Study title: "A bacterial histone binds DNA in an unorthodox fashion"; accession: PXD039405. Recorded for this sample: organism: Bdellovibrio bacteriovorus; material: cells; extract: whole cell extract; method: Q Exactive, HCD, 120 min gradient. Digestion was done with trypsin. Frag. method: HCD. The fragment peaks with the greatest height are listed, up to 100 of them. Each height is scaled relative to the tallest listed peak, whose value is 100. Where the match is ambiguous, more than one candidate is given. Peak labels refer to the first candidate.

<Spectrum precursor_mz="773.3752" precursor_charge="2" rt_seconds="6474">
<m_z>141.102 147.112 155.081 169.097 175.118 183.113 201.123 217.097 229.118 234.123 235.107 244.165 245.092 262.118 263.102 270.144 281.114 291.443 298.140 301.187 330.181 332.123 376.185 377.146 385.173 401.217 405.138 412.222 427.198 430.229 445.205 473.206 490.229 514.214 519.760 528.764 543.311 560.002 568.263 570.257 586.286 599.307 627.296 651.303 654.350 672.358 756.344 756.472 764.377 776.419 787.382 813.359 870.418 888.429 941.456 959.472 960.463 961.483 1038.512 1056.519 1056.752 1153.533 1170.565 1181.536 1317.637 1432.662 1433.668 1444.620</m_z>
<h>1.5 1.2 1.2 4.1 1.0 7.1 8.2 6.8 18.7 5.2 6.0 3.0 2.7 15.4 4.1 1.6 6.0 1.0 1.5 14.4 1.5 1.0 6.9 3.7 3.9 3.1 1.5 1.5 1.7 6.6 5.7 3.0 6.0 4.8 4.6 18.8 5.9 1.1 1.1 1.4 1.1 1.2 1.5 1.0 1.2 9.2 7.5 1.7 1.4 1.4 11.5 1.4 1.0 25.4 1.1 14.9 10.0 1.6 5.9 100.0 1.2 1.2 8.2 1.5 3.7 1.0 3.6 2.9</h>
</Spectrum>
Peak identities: y1 (147.112), y2 (244.165), y3 (301.187), y4 (430.229), y5 (543.311), y6 (672.358), y7 (787.382), y8 (888.429), y9 (959.472), y10 (1056.519), y10²⁺ (528.764), y11 (1170.565), y12 (1317.637), y13 (1432.662), b2 (229.118), b3 (376.185), b4 (490.229), y4-H2O (412.222), y6-H2O (654.350), y8-H2O (870.418), y9-H2O (941.456), y10-H2O (1038.512), y10-H2O²⁺ (519.760), y11-NH3 (1153.533), b4-NH3 (473.206), b5-NH3 (570.257), a2 (201.123), internal PA-CO (141.102), internal GP (155.081), internal PA (169.097), internal FN-CO (234.123), internal DF-CO (235.107), internal FN (262.118), internal DF (263.102), internal PAT (270.144), internal DFN (377.146), internal PATD (385.173), internal PATDE (514.214), internal PATDEL (627.296)
First choice: LDFNPATDELEGPK [99%]
Modified residues: none | Calculated monoisotopic mass: 1544.7359 Da | Precursor error: -0.0 ppm | Matched intensity: 81% | Bonds covered: 13 of 13 | Measured neutral mass: 1544.736 Da | Residues the ladder does not order: none